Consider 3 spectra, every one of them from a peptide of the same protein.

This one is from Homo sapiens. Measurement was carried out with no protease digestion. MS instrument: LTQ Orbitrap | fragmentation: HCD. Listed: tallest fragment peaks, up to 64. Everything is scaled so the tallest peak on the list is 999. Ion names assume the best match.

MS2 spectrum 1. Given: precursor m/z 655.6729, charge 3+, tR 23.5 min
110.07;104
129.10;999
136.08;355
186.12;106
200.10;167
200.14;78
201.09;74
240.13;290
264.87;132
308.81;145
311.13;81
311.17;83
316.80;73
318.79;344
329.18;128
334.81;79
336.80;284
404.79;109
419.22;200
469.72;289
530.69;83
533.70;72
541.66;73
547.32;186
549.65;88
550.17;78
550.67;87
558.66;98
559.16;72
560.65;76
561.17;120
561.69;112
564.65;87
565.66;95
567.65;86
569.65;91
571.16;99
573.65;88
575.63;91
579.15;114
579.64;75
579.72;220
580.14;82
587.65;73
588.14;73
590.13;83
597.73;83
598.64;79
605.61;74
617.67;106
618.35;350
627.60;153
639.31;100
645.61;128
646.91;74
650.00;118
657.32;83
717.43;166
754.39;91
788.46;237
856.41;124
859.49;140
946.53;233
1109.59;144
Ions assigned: y_5 (419.22), y_6 (547.32), y_7 (618.35), y_8 (717.43), y_9 (788.46), y_10 (859.49), y_11 (946.53), y_12 (1109.59), y_16^2 (754.39), b_3 (329.18), b_6 (657.32), b_8 (856.41), b_2-H2O (240.13), b_3-H2O (311.17), b_6-H2O (639.31), p-NH3^3 (650.00), immonium Y (136.08)
Candidate: EKAEAQAQYSAAVAKGKSAG
Certainty: very strong

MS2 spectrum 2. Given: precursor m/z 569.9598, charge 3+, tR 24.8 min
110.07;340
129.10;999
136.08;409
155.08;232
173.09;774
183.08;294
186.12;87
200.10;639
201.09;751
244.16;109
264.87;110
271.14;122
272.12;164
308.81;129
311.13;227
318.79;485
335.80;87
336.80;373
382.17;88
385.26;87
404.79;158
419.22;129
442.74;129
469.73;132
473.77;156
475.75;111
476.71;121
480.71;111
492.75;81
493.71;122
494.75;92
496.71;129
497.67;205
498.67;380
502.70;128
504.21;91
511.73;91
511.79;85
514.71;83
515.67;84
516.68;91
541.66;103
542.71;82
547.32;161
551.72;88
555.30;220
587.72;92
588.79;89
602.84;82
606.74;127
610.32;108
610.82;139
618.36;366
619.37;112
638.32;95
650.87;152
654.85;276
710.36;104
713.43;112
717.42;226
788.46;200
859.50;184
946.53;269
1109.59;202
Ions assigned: y_5 (419.22), y_6 (547.32), y_7 (618.36), y_8 (717.42), y_9 (788.46), y_10 (859.50), y_11 (946.53), y_11^2 (473.77), y_12 (1109.59), y_12^2 (555.30), y_14^2 (654.85), b_2 (201.09), b_3 (272.12), y_13-H2O^2 (610.32), y_13-NH3^2 (610.82), y_15-NH3^2 (710.36), b_2-H2O (183.08), b_4-H2O (382.17), a_2 (173.09), internal KG (186.12), internal AQ (200.10), internal AQA (271.14), internal AKGK (385.26), immonium Y (136.08)
Candidate: AEAQAQYSAAVAKGKSAG
Certainty: very strong

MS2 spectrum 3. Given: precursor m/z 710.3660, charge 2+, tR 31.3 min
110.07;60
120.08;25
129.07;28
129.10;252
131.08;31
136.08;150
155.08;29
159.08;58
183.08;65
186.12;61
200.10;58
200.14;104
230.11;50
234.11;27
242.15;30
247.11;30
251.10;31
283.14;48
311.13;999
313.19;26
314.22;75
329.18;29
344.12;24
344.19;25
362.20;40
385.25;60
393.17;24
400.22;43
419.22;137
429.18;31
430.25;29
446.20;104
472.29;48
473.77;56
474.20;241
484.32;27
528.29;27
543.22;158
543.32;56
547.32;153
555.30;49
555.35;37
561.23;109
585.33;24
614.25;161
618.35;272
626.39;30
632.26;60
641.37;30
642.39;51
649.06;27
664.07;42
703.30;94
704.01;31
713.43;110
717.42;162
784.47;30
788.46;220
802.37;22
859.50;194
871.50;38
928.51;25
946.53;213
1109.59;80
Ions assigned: y_3 (234.11), y_4 (362.20), y_5 (419.22), y_6 (547.32), y_7 (618.35), y_8 (717.42), y_9 (788.46), y_10 (859.50), y_10^2 (430.25), y_11 (946.53), y_11^2 (473.77), y_12 (1109.59), y_12^2 (555.30), b_2 (183.08), b_3 (311.13), b_4 (474.20), b_5 (561.23), b_6 (632.26), b_7 (703.30), b_8 (802.37), y_2-H2O (129.07), y_4-H2O (344.19), y_11-H2O (928.51), b_5-H2O (543.22), b_6-H2O (614.25), a_2 (155.08), a_3 (283.14), a_4 (446.20), internal SA-CO (131.08), internal SA (159.08), internal KG (186.12), internal AQ (200.10), internal AK (200.14), internal SAA (230.11), internal AAV (242.15), internal YS (251.10), internal AAVA (313.19), internal KGK (314.22), internal SAAV (329.18), internal AKGK (385.25), internal YSAA (393.17), immonium Y (136.08)
Candidate: [Gln->pyro-Glu]-QAQYSAAVAKGKSAG
Certainty: very strong

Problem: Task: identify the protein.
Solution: Inter-alpha-trypsin inhibitor heavy chain H4 (ITIH4, Q14624).

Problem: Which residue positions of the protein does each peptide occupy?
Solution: EKAEAQAQYSAAVAKGKSAG (97-116), AEAQAQYSAAVAKGKSAG (99-116), QAQYSAAVAKGKSAG (102-116).

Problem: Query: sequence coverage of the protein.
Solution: Of 930 residues, they cover 20 (2%).